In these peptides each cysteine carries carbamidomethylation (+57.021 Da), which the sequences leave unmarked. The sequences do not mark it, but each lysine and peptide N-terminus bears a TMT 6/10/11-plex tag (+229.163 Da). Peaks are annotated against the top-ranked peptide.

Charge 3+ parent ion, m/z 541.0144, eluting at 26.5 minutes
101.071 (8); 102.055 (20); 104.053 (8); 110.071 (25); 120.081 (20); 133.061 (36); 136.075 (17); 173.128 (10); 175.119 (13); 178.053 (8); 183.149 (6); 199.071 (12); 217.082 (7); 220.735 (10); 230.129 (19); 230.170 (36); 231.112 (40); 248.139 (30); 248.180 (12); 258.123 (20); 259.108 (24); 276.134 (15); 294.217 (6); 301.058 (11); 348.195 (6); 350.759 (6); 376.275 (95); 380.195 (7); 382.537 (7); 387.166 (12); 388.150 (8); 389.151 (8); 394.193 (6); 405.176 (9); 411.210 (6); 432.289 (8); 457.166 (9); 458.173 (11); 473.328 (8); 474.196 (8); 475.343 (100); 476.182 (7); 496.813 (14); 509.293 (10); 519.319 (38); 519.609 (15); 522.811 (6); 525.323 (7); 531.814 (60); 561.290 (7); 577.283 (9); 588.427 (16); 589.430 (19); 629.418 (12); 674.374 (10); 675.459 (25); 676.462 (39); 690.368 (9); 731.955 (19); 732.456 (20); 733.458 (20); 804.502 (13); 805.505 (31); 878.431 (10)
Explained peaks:
475.343  y2
376.275  y1
230.170  whole tag
102.055  E immonium
136.075  Y immonium
496.813  b4 2+
629.418  y4
509.293  y7-NH3 2+
432.289  b3 2+
525.323  b5 2+
350.759  b2 2+
294.217  b1 2+
Call: KIYEGPVK, probability 0.99
Modified residues: only the fixed ones | Chemical formula: C68[13C]12H132N13[15N]3O18 | Calculated mass: 1620.0219 Da | Precursor error: -0.3 ppm | Explained intensity: 29% | Cleavages seen: 7 of 7 | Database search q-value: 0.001 | Source protein: Polyribonucleotide nucleotidyltransferase (pnp, A0ABX6NLN8) | Protein positions: 629-636 | Taxon: Oceanidesulfovibrio marinus | Termini: one end was not made by the enzyme | Order taken from the database: none

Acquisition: Taxonomy: Oceanidesulfovibrio marinus. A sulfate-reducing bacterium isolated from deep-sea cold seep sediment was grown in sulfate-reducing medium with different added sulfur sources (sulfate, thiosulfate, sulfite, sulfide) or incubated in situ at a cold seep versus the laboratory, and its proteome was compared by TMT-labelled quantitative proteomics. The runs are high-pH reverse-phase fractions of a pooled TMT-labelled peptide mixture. Digested with trypsin. Fragment spectra were generated by HCD and measured on Q Exactive Plus.